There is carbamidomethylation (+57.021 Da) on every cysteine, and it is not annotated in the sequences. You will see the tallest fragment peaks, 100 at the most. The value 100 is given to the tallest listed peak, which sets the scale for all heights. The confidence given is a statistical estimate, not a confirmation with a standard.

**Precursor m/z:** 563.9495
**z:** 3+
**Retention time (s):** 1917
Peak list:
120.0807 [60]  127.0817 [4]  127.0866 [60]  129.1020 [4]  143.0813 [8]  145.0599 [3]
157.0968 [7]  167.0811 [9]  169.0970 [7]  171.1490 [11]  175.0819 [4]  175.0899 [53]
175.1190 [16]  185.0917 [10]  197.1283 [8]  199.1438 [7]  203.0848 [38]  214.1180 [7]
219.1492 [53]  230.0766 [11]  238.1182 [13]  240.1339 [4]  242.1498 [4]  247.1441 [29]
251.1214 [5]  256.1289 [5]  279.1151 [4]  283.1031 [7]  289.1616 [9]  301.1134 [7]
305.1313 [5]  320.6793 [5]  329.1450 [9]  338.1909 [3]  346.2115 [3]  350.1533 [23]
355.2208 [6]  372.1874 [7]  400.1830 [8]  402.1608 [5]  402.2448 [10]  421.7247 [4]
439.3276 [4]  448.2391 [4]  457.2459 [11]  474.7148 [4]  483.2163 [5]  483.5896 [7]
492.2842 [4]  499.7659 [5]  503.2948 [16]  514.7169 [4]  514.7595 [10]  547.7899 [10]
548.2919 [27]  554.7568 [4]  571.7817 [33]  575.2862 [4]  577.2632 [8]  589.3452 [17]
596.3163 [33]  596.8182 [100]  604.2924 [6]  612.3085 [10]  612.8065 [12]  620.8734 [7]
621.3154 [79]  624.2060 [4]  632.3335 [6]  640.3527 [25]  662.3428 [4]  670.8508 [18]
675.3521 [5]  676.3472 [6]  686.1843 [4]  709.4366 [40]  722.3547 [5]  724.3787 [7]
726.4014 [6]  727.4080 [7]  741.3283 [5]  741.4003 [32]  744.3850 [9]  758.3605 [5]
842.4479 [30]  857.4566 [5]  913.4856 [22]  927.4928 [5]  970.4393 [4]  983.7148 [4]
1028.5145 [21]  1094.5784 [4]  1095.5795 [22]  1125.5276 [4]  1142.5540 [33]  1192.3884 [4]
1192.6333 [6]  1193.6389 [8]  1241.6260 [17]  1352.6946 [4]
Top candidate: AMFVVNDATTHTINR, probability 99%
PTMs: none; Monoisotopic mass: 1688.8304 Da; Intensity explained: 59%; Residues the ladder does not order: A1-M2
Interpreted peaks: 175.1190 [y1], 289.1616 [y2], 402.2448 [y3], 503.2948 [y4], 640.3527 [y5], 320.6793 [y5^2+], 741.4003 [y6], 842.4479 [y7], 421.7247 [y7^2+], 913.4856 [y8], 457.2459 [y8^2+], 1028.5145 [y9], 514.7595 [y9^2+], 1142.5540 [y10], 571.7817 [y10^2+], 1241.6260 [y11], 621.3154 [y11^2+], 670.8508 [y12^2+], 744.3850 [y13^2+], 203.0848 [b2], 350.1533 [b3], 548.2919 [b5], 758.3605 [b14^2+], 724.3787 [y6-NH3], 448.2391 [y8-H2O^2+], 1125.5276 [y10-NH3], 612.3085 [y11-H2O^2+], 612.8065 [y11-NH3^2+], 175.0899 [a2], 171.1490 [VV-CO internal], 199.1438 [VV internal], 214.1180 [VN internal], 219.1492 [FV-CO internal], 230.0766 [ND internal], 247.1441 [FV internal], 251.1214 [MF-CO internal], 279.1151 [MF internal], 301.1134 [NDA internal], 329.1450 [VND internal], 346.2115 [FVV internal], 400.1830 [VNDA internal], 402.1608 [NDAT internal], 120.0807 [imm(F)]

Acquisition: The digestion used trypsin. Acquisition was done on Orbitrap Fusion.